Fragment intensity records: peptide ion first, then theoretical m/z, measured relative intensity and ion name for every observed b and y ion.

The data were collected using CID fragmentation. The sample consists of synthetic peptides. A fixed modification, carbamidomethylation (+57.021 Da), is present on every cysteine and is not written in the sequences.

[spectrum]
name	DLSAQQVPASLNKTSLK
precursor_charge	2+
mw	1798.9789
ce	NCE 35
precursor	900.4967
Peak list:
(448.277 1.0) <y4>
(515.246 2.0) <b5>
(576.372 1.0) <y5>
(643.305 5.0) <b6>
(690.414 3.0) <y6>
(707.407 4.0) <y13(2+)>
(742.373 13.0) <b7>
(742.925 5.0) <y14(2+)>
(786.441 8.0) <y15(2+)>
(803.499 2.0) <y7>
(842.983 11.0) <y16(2+)>
(890.531 4.0) <y8>
(961.568 2.0) <y9>
(1058.620 100.0) <y10>
(1157.689 17.0) <y11>
(1285.747 7.0) <y12>
(1413.806 2.0) <y13>
(1453.765 2.0) <b14>
(1653.881 1.0) <b16>

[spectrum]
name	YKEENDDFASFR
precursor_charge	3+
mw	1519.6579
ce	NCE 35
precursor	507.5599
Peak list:
(175.119 1.0) <y1>
(205.113 1.0) <y3(2+)>
(240.632 6.0) <y4(2+)>
(292.166 8.0) <b2>
(314.166 20.0) <y5(2+)>
(322.187 11.0) <y2>
(332.650 1.0) <b5(2+)>
(371.680 3.0) <y6(2+)>
(390.164 14.0) <b6(2+)>
(409.219 85.0) <y3>
(421.208 4.0) <b3>
(429.193 2.0) <y7(2+)>
(447.677 58.0) <b7(2+)>
(480.257 100.0) <y4>
(486.215 4.0) <y8(2+)>
(521.212 25.0) <b8(2+)>
(550.251 4.0) <b4>
(556.730 23.0) <b9(2+)>
(600.246 3.0) <b10(2+)>
(615.257 4.0) <y10(2+)>
(627.325 33.0) <y5>
(664.294 4.0) <b5>
(679.305 3.0) <y11(2+)>
(742.352 6.0) <y6>
(779.321 7.0) <b6>
(857.379 1.0) <y7>
(894.348 22.0) <b7>
(1041.416 4.0) <b8>

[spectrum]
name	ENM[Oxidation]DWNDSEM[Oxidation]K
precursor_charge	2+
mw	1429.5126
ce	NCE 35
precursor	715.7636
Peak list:
(244.093 1.1) <b2>
(294.148 12.5) <y2>
(391.128 2.3) <b3>
(423.191 8.0) <y3>
(506.155 3.4) <b4>
(510.223 44.3) <y4>
(594.221 23.9) <y9(2+)>
(625.250 47.7) <y5>
(651.242 8.0) <y10(2+)>
(692.234 10.2) <b5>
(739.293 100.0) <y6>
(806.277 3.4) <b6>
(921.304 8.0) <b7>
(925.372 31.8) <y7>
(1008.336 1.1) <b8>
(1040.399 35.2) <y8>
(1137.379 2.3) <b9>
(1187.434 6.8) <y9>
(1284.414 3.4) <b10>